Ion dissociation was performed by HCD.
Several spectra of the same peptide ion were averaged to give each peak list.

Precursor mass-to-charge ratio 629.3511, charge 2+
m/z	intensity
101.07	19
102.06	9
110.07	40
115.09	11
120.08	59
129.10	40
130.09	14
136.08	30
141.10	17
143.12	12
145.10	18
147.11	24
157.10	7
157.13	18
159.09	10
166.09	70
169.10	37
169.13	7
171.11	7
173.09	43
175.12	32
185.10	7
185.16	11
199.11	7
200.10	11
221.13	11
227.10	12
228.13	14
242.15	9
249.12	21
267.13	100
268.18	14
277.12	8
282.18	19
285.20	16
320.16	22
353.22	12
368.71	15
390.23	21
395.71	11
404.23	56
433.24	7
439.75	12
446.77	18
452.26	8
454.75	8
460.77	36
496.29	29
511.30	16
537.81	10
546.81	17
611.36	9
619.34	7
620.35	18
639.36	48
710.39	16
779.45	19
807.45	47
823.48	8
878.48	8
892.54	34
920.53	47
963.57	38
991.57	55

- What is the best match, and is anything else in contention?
  KRPEQPALATF
Chance of being right: 0.99

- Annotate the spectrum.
  267.13 [y2], 166.09 [y1], 120.08 [imm. F], 404.23 [b7^2], 991.57 [b9], 639.36 [b5], 807.45 [b7], 920.53 [b8], 173.09 [int. AT], 963.57 [a9], 169.10 [int. PA], 460.77 [b8^2], 892.54 [a8], 496.29 [b9^2], 320.16 [y3-18], 249.12 [y2-18], 101.07 [imm. Q], 282.18 [int. PAL], 779.45 [a7], 145.10 [int. AT-28], 620.35 [p-18^2], 141.10 [int. PA-28], 546.81 [b10^2], 511.30 [b4], 285.20 [b2], 368.71 [b6^2], 268.18 [b2-17], 227.10 [int. PE], 353.22 [int. PALA], 395.71 [b7-17^2], 537.81 [b10-18^2], 102.06 [imm. E], 611.36 [a5], 452.26 [b8-17^2], 619.34 [y6], 199.11 [int. PE-28], 433.24 [y4-18]

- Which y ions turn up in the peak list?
  y1, y2 and y6.

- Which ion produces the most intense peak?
  Peak m/z 267.13 -> y2: the last 2 residues (TF), charge 1+.

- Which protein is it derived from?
  Ribonuclease E (rne, P21513), residues 522 to 532.

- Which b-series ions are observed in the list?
  b2, b4, b5, b6, b7, b8, b9 and b10.